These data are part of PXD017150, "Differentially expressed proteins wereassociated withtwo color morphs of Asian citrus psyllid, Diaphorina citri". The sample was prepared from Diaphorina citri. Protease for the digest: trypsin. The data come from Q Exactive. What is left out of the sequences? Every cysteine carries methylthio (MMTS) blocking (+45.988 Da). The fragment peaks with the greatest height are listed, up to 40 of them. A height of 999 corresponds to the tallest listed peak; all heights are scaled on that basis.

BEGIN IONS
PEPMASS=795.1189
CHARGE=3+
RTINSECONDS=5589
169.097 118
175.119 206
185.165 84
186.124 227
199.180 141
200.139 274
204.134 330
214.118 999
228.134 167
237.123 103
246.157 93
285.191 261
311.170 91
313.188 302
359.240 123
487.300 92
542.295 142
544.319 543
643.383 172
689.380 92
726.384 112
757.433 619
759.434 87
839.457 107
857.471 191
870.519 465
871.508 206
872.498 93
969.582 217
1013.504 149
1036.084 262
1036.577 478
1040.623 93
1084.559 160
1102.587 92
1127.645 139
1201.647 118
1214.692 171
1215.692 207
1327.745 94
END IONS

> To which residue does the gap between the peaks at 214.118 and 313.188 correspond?
The residue mass of valine (V) is 99.068, which matches the gap of 99.070.

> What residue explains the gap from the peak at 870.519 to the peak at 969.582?
The match is valine (V): gap 99.063, residue mass 99.068.

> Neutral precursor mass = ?
Computed: 2382.335 Da. Method: (m/z − 1.00728) × 3.

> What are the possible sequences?
GGVVPPSFLTTISSAVINVGQLAR
How sure: 0.99
Other contenders: -

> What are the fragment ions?
214.118 b3, 757.433 y7, 544.319 y5, 1036.577 y20^2 iso1, 870.519 y8, 313.188 b4, 200.139 IN-28 internal, 1036.084 y20^2, 285.191 a4, 186.124 a3, 969.582 y9, 1215.692 y12 iso1, 175.119 y1, 643.383 y6, 1214.692 y12, 228.134 IN internal, 542.295 PPSFL internal, 1127.645 y11, 359.240 y3, 246.157 y2, 1040.623 y10, 487.300 y4

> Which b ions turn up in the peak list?
b3 and b4.

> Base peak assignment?
The peak at m/z 214.118 belongs to b3, i.e. the first 3 residues (GGV), charge 1+.